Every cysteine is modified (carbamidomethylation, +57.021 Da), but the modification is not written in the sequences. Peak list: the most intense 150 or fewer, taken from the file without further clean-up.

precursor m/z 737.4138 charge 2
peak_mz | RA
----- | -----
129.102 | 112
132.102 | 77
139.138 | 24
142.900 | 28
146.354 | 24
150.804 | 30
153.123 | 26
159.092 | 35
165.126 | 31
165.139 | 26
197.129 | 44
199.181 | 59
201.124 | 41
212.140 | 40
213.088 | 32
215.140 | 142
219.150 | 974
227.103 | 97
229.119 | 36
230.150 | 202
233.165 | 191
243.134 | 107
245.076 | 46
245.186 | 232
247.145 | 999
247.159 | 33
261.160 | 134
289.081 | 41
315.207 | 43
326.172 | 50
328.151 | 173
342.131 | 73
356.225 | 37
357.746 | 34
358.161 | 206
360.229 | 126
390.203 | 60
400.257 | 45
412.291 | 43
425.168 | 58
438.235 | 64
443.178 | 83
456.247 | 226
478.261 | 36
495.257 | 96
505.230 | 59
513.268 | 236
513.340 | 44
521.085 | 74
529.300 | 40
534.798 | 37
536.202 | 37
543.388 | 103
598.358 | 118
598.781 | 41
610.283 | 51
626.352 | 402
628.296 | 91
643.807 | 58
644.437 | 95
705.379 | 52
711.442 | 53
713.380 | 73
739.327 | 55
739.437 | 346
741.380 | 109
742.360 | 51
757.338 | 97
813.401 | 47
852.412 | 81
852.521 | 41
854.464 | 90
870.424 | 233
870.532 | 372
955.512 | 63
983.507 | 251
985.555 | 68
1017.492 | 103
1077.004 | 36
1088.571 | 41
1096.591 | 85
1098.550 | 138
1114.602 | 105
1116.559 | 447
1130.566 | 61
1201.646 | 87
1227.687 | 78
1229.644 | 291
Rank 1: VFLEDPETKGIIL [99%]
Mods: none
Mass error: +0.3 ppm
Backbone bonds with an ion: 9 of 12
Order not shown by the fragments: V1-F2, P6-E7, K9-G10
Fragment annotation:
132.102  y1
212.140  internal TK-18
213.088  internal DP
215.140  internal LE-28
219.150  a2
227.103  internal PE
230.150  internal TK
233.165  internal FL-28
243.134  internal LE
245.076  internal ED
245.186  y2
247.145  b2
261.160  internal FL
328.151  internal PET
342.131  internal EDP
358.161  internal LED
360.229  b3
390.203  internal FLE
400.257  internal TKGI
412.291  internal KGII
443.178  internal DPET
456.247  internal PETK
505.230  internal FLED
513.268  internal PETKG
543.388  y5
626.352  internal PETKGI
644.437  y6
852.521  y8-18
870.532  y8
985.555  y9
1088.571  a10
1096.591  y10-18
1098.550  b10-18
1114.602  y10
1116.559  b10
1201.646  a11
1227.687  y11
1229.644  b11

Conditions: The biological source of the sample is Caenorhabditis elegans. Recorded for this sample: strain: syp-4::ha(ie29); gfp::cosa-1(meIs8); genotype: HA-tagged SYP-4, GFP-tagged COSA-1; material: meiotic nuclei from germline; time: young adult (48 hours after L1); medium: peptone-enriched nematode growth medium with E. coli OP50; treatment: bait: anti-HA antibody (SYP-4::HA); extract: anti-HA immunoprecipitation, in-gel digestion. The digesting enzyme was chymotrypsin.